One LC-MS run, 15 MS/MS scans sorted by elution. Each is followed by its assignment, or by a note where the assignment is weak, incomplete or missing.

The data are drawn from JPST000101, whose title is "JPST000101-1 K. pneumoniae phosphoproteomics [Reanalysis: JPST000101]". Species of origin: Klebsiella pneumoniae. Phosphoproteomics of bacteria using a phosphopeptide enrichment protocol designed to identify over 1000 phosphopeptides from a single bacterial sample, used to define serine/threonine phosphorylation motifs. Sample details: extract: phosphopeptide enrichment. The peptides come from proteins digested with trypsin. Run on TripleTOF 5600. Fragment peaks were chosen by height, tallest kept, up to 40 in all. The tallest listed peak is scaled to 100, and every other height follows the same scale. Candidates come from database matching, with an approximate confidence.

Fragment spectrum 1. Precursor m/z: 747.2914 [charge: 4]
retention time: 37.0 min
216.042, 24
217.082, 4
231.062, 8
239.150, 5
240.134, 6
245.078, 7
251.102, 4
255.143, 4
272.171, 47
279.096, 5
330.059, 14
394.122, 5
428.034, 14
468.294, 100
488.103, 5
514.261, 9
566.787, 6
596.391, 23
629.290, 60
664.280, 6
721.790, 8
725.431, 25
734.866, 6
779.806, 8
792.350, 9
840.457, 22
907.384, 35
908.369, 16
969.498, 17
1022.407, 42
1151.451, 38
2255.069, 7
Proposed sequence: VREEDYDDEYDDDDY(ph)EDEKPVPR
How sure: tentative, 50%
Other contenders: VREEDYDDEY(ph)DDDDYEDEKPVPR (tentative, 50%)
Positional isomers that this scan does not fully resolve.
Assigned peaks (top candidate):
m/z 468.294: y4
m/z 629.290: b5
m/z 272.171: y2
m/z 1022.407: b8
m/z 1151.451: b9
m/z 907.384: b7
m/z 725.431: y6
m/z 216.042: immonium Y(ph)
m/z 596.391: y5
m/z 840.457: y7
m/z 969.498: y8
m/z 514.261: b4
m/z 792.350: b6
m/z 231.062: int. DD
m/z 721.790: y11^2+
m/z 245.078: int. ED
m/z 664.280: y10^2+
m/z 394.122: int. DYD
m/z 239.150: b2-17
m/z 488.103: int. DY(ph)E
m/z 279.096: int. DY
m/z 251.102: int. DY-28
m/z 217.082: int. ED-28
m/z 255.143: y2-17

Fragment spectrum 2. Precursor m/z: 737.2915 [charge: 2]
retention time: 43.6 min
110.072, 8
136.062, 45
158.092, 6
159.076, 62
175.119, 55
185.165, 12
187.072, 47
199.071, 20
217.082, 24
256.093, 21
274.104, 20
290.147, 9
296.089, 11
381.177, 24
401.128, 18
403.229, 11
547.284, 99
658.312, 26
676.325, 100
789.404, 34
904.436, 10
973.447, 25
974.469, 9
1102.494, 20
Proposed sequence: DASES(ph)DIEGSLDR
How sure: firm, 99%
Residues the ladder does not order: D1-A2, E4-S5, G9-S10
Assigned peaks:
m/z 676.325: y6
m/z 547.284: y5
m/z 159.076: a2
m/z 175.119: y1
m/z 187.072: b2
m/z 789.404: y7
m/z 658.312: y6-18
m/z 217.082: int. SE
m/z 256.093: b3-18
m/z 274.104: b3
m/z 1102.494: y10-98
m/z 199.071: int. SE-18
m/z 403.229: y3
m/z 904.436: y8
m/z 290.147: y2
m/z 158.092: y1-17

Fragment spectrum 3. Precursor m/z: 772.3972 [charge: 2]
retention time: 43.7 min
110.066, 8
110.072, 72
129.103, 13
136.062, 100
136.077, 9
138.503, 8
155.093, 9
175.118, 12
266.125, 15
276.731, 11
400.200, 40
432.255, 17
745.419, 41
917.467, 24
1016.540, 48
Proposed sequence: VYHQVGDLAEGLSR
How sure: good, 90%
Residues the ladder does not order: V1-H3, G6-D7, L8-E10, G11-S13
Assigned peaks:
m/z 110.072: immonium H
m/z 1016.540: y10
m/z 745.419: y7
m/z 400.200: b3
m/z 917.467: y9
m/z 432.255: y4
m/z 266.125: int. HQ
m/z 175.118: y1
m/z 136.077: immonium Y

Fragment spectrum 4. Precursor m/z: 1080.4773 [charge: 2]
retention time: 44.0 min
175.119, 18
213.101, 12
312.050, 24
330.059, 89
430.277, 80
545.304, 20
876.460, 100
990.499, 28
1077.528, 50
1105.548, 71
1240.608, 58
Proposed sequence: TGDSENTSQYSNPAYDAALR
How sure: good, 90%
Residues the ladder does not order: T1-Y10, P13-Y15, A17-L19
Assigned peaks:
m/z 876.460: y8
m/z 430.277: y4
m/z 1077.528: y10
m/z 990.499: y9
m/z 545.304: y5
m/z 175.119: y1

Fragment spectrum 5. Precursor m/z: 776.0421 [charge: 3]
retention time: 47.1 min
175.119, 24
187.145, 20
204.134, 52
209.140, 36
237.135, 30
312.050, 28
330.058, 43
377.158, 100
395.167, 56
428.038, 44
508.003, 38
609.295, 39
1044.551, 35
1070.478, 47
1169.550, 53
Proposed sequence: EQHVTIPSHQVNAEFFEEGK
How sure: good, 90%
Residues the ladder does not order: E1-H3, V4-Q10, N12-E18, G19-K20
Assigned peaks:
m/z 377.158: b3-18
m/z 395.167: b3
m/z 1169.550: y10
m/z 204.134: y2
m/z 1070.478: y9
m/z 209.140: int. HV-28
m/z 237.135: int. HV

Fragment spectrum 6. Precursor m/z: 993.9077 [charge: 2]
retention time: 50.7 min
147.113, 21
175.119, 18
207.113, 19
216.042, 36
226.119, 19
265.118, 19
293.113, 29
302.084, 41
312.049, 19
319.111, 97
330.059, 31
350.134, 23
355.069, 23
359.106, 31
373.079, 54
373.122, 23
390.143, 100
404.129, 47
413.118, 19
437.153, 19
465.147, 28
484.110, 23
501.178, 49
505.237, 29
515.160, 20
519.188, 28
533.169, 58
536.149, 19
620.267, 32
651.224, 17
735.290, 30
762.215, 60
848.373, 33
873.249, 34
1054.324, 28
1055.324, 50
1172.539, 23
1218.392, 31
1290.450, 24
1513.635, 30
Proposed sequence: AAESDPNC(cam)FFIDDENSR
How sure: good, 90%
Residues the ladder does not order: A1-D5, P6-F10, E14-S16
Assigned peaks:
m/z 848.373: y7
m/z 620.267: y5
m/z 1513.635: y12
m/z 735.290: y6
m/z 505.237: y4
m/z 175.119: y1

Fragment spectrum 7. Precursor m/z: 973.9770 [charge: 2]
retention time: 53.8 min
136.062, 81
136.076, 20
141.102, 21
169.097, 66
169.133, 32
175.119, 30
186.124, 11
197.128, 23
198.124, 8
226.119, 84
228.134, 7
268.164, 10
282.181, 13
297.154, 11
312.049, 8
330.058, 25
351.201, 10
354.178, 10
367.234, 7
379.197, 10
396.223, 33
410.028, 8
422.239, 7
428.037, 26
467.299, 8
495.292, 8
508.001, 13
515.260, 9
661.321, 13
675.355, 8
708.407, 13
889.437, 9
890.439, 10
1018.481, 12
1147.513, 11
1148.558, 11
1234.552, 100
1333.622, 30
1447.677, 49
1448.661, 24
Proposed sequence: FAPALNVSEEEVNSGLDR
How sure: good, 90%
Residues the ladder does not order: F1-L5, E11-V12, N13-D17
Assigned peaks:
m/z 1234.552: y11
m/z 1447.677: y13
m/z 396.223: int. PALN
m/z 175.119: y1
m/z 1333.622: y12
m/z 661.321: y6
m/z 282.181: int. PAL
m/z 1018.481: y9
m/z 1147.513: y10
m/z 890.439: y8 iso1
m/z 889.437: y8
m/z 495.292: int. PALNV

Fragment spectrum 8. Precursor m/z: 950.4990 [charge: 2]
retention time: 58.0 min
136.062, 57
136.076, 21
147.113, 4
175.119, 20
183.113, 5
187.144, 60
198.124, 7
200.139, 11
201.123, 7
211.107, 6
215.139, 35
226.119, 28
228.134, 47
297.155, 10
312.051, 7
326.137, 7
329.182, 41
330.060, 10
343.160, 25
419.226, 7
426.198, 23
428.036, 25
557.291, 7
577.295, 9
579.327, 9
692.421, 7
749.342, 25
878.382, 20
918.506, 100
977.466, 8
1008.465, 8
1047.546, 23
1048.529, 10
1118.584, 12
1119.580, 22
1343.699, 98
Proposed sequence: TINLDPQAEPEIYGAIR
How sure: firm, 99%
Residues the ladder does not order: T1-I2, L4-D5, P6-Q7, P10-I12, Y13-I16
Assigned peaks:
m/z 918.506: y8
m/z 1343.699: y12
m/z 187.144: a2
m/z 228.134: int. IN
m/z 329.182: b3
m/z 215.139: b2
m/z 226.119: int. PQ
m/z 343.160: int. NLD
m/z 1047.546: y9
m/z 426.198: int. PQAE
m/z 136.076: immonium Y
m/z 175.119: y1
m/z 1118.584: y10
m/z 200.139: int. IN-28
m/z 297.155: int. PQA
m/z 579.327: y5
m/z 198.124: int. PQ-28
m/z 557.291: b5

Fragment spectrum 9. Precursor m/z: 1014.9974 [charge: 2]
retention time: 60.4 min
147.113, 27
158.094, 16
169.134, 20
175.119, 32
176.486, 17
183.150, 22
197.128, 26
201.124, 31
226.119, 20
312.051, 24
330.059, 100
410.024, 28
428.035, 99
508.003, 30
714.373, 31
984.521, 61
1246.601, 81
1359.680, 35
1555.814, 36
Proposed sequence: ASNNSPVIFDVTHALQC(cam)R
How sure: good, 90%
Organism: Klebsiella pneumoniae
Residues the ladder does not order: A1-S5, P6-V7, F9-D10, V11-C17
Assigned peaks:
m/z 1246.601: y10
m/z 984.521: y8
m/z 1555.814: y13
m/z 1359.680: y11
m/z 175.119: y1
m/z 158.094: y1-17

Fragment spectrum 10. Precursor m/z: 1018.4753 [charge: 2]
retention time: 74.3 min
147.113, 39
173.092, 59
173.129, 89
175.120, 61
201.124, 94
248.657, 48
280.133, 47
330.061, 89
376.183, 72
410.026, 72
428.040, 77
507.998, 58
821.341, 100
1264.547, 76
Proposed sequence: SLTTDDIEQVLDQAMNDK
How sure: tentative, 60%
Assigned peaks:
m/z 821.341: y7
m/z 201.124: b2
m/z 173.129: a2
m/z 376.183: y3
m/z 147.113: y1

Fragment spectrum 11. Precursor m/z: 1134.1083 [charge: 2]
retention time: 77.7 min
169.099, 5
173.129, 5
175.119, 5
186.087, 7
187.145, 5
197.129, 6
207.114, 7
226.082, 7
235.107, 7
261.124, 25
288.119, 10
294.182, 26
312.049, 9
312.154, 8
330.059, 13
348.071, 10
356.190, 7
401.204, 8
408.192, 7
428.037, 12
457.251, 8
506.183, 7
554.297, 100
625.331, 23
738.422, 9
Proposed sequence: ITDAYAQNAGIANLLLAPYFK
How sure: good, 90%
Residues the ladder does not order: I1-A4, Y5-L15, F20-K21
Assigned peaks:
m/z 554.297: y4
m/z 294.182: y2
m/z 261.124: int. PY
m/z 625.331: y5
m/z 288.119: int. TDA
m/z 738.422: y6
m/z 457.251: y3
m/z 401.204: b4
m/z 312.154: b3-18
m/z 408.192: int. PYF
m/z 207.114: int. AY-28
m/z 235.107: int. AY
m/z 186.087: int. NA
m/z 197.129: b2-18
m/z 187.145: a2
m/z 169.099: int. AP

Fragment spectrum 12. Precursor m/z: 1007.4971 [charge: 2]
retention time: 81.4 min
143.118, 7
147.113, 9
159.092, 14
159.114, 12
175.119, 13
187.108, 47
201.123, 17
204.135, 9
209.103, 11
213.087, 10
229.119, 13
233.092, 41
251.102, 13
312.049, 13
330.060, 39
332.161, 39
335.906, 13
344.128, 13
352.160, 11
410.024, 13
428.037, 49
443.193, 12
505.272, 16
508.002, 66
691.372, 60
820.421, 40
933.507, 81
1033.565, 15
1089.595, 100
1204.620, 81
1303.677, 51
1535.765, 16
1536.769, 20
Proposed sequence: YSVETMVDGVIESVTQTR
How sure: firm, 99%
Residues the ladder does not order: Y1-S2, V3-E4, T5-M6, G9-V10, S13-V14, T15-T17
Assigned peaks:
m/z 1089.595: y10
m/z 933.507: y8
m/z 1204.620: y11
m/z 691.372: y6
m/z 1303.677: y12
m/z 187.108: int. SV
m/z 233.092: b2-18
m/z 820.421: y7
m/z 332.161: b3-18
m/z 1536.769: y14 iso1
m/z 201.123: int. VT
m/z 505.272: y4
m/z 1535.765: y14
m/z 175.119: y1
m/z 251.102: b2
m/z 229.119: int. VE
m/z 159.114: int. SV-28

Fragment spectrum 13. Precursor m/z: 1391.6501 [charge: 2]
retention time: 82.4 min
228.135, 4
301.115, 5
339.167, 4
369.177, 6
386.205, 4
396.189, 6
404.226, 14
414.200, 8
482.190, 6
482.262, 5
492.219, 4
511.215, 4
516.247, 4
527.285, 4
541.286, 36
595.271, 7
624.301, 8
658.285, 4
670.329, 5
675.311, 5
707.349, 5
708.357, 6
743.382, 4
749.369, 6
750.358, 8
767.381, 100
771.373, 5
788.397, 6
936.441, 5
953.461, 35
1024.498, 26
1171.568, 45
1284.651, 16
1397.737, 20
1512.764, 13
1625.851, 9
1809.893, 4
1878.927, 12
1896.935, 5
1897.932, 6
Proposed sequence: LGGGELNFSS(ph)DIDLIFAWPEHGATR
How sure: fair, 75%
Other contenders: LGGGELNFS(ph)SDIDLIFAWPEHGATR (speculative, 25%)
Positional isomers that this scan does not fully resolve.
Organism: Klebsiella pneumoniae
Assigned peaks (top candidate):
m/z 767.381: y7
m/z 1171.568: y10
m/z 541.286: y5
m/z 953.461: y8
m/z 1024.498: y9
m/z 1397.737: y12
m/z 1284.651: y11
m/z 404.226: y4
m/z 1512.764: y13
m/z 1625.851: y14
m/z 414.200: b5
m/z 624.301: b7-17
m/z 750.358: y7-17
m/z 396.189: b5-18
m/z 1897.932: y17-98 iso1
m/z 749.369: y7-18
m/z 788.397: b8
m/z 771.373: b8-17
m/z 936.441: y8-17
m/z 301.115: int. GGGE
m/z 1896.935: y17-98
m/z 670.329: y6
m/z 386.205: a5
m/z 527.285: b6
m/z 492.219: int. PEHGA
m/z 228.135: b3
m/z 1809.893: y16-98

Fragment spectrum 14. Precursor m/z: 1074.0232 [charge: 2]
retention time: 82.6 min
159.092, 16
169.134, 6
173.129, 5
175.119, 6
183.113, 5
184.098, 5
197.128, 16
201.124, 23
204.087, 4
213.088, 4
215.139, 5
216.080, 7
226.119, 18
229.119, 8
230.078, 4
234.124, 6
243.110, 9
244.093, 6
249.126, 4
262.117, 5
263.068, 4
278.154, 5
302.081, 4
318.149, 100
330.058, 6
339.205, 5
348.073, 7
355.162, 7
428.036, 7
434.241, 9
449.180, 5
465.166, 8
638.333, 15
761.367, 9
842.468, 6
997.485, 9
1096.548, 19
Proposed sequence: GANFGYDNLVVDMLGFGVMK
How sure: good, 90%
Organism: Klebsiella pneumoniae
Residues the ladder does not order: G1-N3, F4-V10, D12-L14, G15-F16, G17-V18, M19-K20
Assigned peaks:
m/z 1096.548: y10
m/z 638.333: y6
m/z 434.241: y4
m/z 997.485: y9
m/z 243.110: b3
m/z 278.154: y2

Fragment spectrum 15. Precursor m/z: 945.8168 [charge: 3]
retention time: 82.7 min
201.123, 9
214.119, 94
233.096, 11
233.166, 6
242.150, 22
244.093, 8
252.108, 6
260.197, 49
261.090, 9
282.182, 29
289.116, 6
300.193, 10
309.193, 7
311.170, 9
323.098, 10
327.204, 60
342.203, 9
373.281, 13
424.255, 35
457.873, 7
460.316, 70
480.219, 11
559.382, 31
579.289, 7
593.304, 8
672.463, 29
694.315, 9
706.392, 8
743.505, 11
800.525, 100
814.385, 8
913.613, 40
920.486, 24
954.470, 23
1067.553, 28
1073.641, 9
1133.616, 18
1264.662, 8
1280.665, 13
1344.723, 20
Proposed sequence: NVLLDLNHVDFIDS(ph)SC(cam)LGALVSILK
How sure: fair, 65%
Other contenders: NVLLDLNHVDFIDSS(ph)C(cam)LGALVSILK (speculative, 35%)
Positional isomers that this scan does not fully resolve.
Assigned peaks (top candidate):
m/z 800.525: y8
m/z 214.119: b2
m/z 460.316: y4
m/z 327.204: b3
m/z 260.197: y2
m/z 913.613: y9
m/z 559.382: y5
m/z 672.463: y6
m/z 282.182: int. LVS-18
m/z 242.150: int. LGA
m/z 1344.723: y13-98
m/z 373.281: y3
m/z 1280.665: b11
m/z 743.505: y7
m/z 480.219: int. DLNH
m/z 300.193: int. LVS
m/z 201.123: int. SI
m/z 342.203: int. LLD
m/z 1073.641: y10
m/z 309.193: b3-18
m/z 252.108: int. NH